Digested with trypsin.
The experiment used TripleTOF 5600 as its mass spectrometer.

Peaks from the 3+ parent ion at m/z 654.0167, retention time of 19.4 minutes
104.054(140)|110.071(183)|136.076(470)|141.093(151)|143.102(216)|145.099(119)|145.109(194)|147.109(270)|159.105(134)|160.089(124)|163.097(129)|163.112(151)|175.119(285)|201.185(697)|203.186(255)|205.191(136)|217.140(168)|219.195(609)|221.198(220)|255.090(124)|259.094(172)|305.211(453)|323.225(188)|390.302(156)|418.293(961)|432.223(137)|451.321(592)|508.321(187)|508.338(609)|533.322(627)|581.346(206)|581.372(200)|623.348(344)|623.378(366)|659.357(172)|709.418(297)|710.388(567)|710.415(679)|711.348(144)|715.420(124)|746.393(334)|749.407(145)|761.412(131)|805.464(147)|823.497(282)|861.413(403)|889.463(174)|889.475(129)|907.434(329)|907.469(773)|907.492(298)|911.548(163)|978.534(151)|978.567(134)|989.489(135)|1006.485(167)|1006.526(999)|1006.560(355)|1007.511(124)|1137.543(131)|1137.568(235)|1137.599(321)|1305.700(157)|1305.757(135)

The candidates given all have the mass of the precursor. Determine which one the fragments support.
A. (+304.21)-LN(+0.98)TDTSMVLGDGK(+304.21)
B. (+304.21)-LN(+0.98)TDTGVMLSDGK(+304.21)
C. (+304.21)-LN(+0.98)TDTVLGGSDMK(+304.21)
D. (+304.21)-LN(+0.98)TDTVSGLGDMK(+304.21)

The answer is B. b and y ion matches: 6 for A, 11 for B, 4 for C and 4 for D.

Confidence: strong
Assigned peaks:
104.054 Imm-M
305.211 tag ion
390.302 a1
418.293 b1
451.321 y1
508.338 y2
533.322 b2
623.378 y3
710.388 y4
749.407 b4
805.464 y5-H2O
823.497 y5
889.463 b6-H2O
907.469 b6
978.534 a7
1006.526 b7
1137.568 b8